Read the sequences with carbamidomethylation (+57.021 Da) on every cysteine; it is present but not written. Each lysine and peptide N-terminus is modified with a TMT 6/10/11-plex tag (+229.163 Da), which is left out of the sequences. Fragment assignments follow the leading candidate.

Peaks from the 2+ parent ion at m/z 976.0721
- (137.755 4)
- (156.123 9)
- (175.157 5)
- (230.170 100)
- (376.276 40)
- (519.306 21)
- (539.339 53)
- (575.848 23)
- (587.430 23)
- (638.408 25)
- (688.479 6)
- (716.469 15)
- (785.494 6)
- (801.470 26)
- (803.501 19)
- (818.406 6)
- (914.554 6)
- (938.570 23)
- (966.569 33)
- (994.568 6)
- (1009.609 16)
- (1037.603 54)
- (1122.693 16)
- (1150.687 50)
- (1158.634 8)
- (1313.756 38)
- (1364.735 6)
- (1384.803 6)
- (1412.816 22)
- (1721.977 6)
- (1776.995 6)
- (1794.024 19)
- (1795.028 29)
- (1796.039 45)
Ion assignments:
376.276	y1
539.339	y2
638.408	y3
801.470	y4
914.554	y5
1364.735	y9
587.430	b1
716.469	b2
803.501	b3
966.569	b4
1037.603	b5
519.306	b5²⁺
1150.687	b6
575.848	b6²⁺
1313.756	b7
1412.816	b8
785.494	b3-H2O
688.479	a2
938.570	a4
1009.609	a5
1122.693	a6
230.170	whole tag
Proposed sequence: KESYAIYVYK - secure
Precursor mass error: -7.1 ppm
Cleavages seen: 9 of 9
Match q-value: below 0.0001
Observed mass: 1950.130 Da

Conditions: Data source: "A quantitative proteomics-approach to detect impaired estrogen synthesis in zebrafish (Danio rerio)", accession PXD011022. This sample is of Danio rerio origin. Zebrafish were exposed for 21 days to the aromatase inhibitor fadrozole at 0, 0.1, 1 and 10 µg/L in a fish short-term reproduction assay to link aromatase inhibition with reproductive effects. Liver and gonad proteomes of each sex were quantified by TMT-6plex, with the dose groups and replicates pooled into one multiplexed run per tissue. Experimental condition: material: testis; time: 21 days exposure. The peptides result from digestion with trypsin. Spectrometer: Q Exactive.